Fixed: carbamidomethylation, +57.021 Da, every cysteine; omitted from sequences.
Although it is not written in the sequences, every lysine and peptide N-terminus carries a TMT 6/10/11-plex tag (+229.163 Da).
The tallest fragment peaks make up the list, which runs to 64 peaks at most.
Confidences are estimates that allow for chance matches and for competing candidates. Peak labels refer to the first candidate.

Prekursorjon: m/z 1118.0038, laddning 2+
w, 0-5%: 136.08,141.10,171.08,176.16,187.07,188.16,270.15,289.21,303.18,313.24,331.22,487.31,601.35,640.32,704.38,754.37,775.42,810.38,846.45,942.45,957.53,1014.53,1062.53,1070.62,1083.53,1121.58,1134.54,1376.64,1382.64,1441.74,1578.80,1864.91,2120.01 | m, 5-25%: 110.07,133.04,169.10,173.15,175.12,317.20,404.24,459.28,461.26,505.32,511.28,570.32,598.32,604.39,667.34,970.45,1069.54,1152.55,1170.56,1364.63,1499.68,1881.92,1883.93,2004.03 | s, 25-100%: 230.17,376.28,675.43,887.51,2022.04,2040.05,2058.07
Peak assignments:
* 376.28 = y1 +K
* 505.32 = y2 +E
* 604.39 = y3 +V
* 675.43 = y4 +A
* 887.51 = y6 +PD
* 317.20 = b1 +S
* 404.24 = b2 +S
* 461.26 = b3 +G
* 598.32 = b4 +H
* 487.31 = y2-H2O
* 667.34 = b5-H3PO4
* 754.37 = b6-H3PO4
* 970.45 = b8-H3PO4
* 1083.53 = b9-H3PO4
* 289.21 = a1
* 570.32 = a4
* 110.07 = imm. H
* 230.17 = whole tag
Candidate: SSGHS[Phospho]SSELS[Phospho]PDAVEK (uncertain); SSGHSS[Phospho]SELS[Phospho]PDAVEK (outside chance); SSGHSSS[Phospho]ELS[Phospho]PDAVEK (outside chance)

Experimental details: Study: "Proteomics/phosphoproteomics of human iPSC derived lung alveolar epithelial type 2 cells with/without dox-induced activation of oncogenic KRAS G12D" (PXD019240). The sample was sourced from Homo sapiens. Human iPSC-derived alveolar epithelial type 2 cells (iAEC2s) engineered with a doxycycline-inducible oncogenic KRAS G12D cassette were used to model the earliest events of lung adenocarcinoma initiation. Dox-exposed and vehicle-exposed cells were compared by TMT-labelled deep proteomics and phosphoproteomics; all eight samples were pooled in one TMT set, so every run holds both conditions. Experimental condition: strain: iPSC line with NKX2-1 GFP and SFTPC tdTomato reporters; material: iPSC-derived alveolar epithelial type 2 cells; genotype: doxycycline-inducible KRAS G12D in AAVS1; extract: phosphopeptide enrichment; tmt mix: doxycycline vs vehicle. Digestion enzyme: trypsin. The instrument in this experiment was Q Exactive HF-X. The peak lists were processed by MaxQuant, which moves fragments of known charge to their 1+ m/z.